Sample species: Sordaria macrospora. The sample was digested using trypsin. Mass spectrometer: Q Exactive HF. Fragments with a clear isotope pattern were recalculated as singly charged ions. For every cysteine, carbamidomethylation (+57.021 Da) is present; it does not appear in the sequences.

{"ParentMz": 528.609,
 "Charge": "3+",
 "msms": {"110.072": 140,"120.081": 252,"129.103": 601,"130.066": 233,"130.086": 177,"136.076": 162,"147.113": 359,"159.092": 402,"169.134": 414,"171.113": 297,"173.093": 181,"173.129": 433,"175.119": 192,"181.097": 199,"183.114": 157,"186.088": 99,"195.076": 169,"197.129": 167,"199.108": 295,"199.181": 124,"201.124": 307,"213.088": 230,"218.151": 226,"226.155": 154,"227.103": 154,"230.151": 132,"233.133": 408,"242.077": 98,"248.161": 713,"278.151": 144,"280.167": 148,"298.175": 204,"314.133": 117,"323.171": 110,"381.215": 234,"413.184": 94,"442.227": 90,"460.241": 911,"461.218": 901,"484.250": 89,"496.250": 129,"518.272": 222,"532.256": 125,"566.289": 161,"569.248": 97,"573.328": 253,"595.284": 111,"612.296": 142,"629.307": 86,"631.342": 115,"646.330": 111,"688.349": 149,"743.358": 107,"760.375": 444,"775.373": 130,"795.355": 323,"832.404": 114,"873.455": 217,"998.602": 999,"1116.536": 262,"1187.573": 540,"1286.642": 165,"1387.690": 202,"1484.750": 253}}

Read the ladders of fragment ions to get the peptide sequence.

Precursor (3+) at m/z 528.609: neutral mass 1582.805 Da.

y series, reading in from the C-terminus, initial value water plus a proton (19.018):
y1 147.113: +128.095 = K
y2 218.151: +71.038 = A
y3 381.215: +163.064 = Y
y4 518.272: +137.057 = H
y5 646.330: +128.058 = Q
y6 760.375: +114.045 = N
y7 873.455: +113.080 = L/I
y9 1116.536: +243.081 = a mass that would fit D + Q, or E + N, or G + W
y10 1187.573: +71.037 = A
y11 1286.642: +99.069 = V
y12 1387.690: +101.048 = T
y13 1484.750: +97.060 = P
From the last y ion up to MH+: 99.06 = V

b series, N-terminal end first, starting from the mass of a proton (1.007):
b2 197.129: +196.122 = a mass that would fit P + V
b3 298.175: +101.046 = T

These singly charged ions give only part of the sequence: VPTVA{243.081}LNQHYAK. L is written for L/I.

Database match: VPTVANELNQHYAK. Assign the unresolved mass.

The gap of 243.081 is NE, calculated 243.086.
Peptide mass: 1582.810 Da (calculated).

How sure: confident
Ions assigned: 147.113 (y_1); 218.151 (y_2); 381.215 (y_3); 518.272 (y_4); 646.330 (y_5); 760.375 (y_6); 873.455 (y_7); 1116.536 (y_9); 1187.573 (y_10); 1286.642 (y_11); 1387.690 (y_12); 1484.750 (y_13); 197.129 (b_2); 298.175 (b_3); 129.103 (y_1-18); 130.086 (y_1-17); 201.124 (y_2-17); 629.307 (y_5-17); 743.358 (y_6-17); 280.167 (b_3-18); 169.134 (a_2); 612.296 (internal PTVANE); 110.072 (H immonium); 136.076 (Y immonium)